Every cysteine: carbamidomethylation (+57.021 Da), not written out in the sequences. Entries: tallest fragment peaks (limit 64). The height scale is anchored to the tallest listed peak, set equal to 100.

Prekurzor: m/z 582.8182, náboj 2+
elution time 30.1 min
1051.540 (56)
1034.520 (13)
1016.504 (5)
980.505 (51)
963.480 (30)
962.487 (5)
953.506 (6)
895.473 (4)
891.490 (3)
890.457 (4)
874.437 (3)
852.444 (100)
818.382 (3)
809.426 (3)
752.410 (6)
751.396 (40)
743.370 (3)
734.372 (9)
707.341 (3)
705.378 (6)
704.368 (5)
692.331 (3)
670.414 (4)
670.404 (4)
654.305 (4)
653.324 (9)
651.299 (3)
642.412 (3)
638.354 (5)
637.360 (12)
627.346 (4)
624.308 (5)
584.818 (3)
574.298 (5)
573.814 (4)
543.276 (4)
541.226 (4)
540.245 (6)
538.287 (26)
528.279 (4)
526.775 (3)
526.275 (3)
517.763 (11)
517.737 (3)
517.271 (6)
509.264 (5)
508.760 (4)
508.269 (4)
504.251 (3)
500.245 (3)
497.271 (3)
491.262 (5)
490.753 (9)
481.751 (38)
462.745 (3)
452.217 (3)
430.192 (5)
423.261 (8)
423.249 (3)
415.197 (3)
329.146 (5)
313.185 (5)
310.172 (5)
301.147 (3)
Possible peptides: {"IAQTNVDLYK": 0.99}
Elemental formula: C52H85N13O17 | Precursor mass error: +2.8 ppm | Explained intensity: 75% | Order not shown by the fragments: Y9-K10
Assigned peaks:
310.172	y2
313.185	b3
329.146	int(NVD)
423.261	y3
430.192	int(TNVD)
481.751	y8-H2O(2+)
490.753	y8(2+)
517.271	y9-H2O(2+)
517.763	y9-NH3(2+)
526.275	y9(2+)
526.775	y9(2+)+i
528.279	b5
538.287	y4
573.814	precursor-H2O(2+)
574.298	precursor-NH3(2+)
627.346	b6
637.360	y5
734.372	y6-NH3
751.396	y6
852.444	y7
962.487	y8-H2O
963.480	y8-NH3
980.505	y8
1034.520	y9-NH3
1051.540	y9

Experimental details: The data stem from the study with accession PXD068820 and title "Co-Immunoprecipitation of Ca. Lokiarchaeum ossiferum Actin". Species of origin: Candidatus Lokiarchaeum ossiferum. Experimental condition: material: formaldehyde-crosslinked cell lysate; treatment: IgG beads (control); extract: immunoprecipitation, on-bead digest. Protease: trypsin. Analysis was carried out on timsTOF HT.